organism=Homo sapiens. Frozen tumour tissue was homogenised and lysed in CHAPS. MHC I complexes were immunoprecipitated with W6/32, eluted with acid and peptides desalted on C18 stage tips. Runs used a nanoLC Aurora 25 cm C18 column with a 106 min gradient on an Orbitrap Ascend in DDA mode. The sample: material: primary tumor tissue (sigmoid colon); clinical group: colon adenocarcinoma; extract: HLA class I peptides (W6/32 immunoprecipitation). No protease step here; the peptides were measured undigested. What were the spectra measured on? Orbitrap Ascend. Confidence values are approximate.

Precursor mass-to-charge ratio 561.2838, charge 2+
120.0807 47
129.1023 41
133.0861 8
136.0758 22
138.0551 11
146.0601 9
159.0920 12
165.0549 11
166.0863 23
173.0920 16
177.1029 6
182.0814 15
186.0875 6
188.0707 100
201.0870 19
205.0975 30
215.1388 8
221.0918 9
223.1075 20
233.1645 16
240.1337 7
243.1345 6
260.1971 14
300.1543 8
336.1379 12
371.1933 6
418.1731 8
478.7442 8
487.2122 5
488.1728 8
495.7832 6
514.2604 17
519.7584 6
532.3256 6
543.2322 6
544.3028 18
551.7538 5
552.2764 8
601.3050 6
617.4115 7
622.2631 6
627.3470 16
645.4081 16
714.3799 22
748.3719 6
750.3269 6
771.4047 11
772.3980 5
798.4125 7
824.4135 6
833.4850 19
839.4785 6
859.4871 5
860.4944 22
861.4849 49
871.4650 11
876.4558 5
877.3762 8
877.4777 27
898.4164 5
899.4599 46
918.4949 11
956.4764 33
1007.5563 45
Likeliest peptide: RELDLSGQGF
Confidence: 99%
Modified residues: none
Formula: C48H76N14O17
Calculated mass: 1120.5513 Da
Precursor mass error: +1.6 ppm
Species: Homo sapiens
Measured neutral mass: 1120.553 Da
Stretches of unproven order: R1-D4
Annotation: 120.0807: imm(F) | 166.0863: y1 | 205.0975: y2-H2O | 223.1075: y2 | 478.7442: b9^2+ | 514.2604: b4 | 552.2764: prec-H2O^2+ | 627.3470: b5 | 714.3799: b6 | 771.4047: b7 | 871.4650: a8 | 899.4599: b8 | 956.4764: b9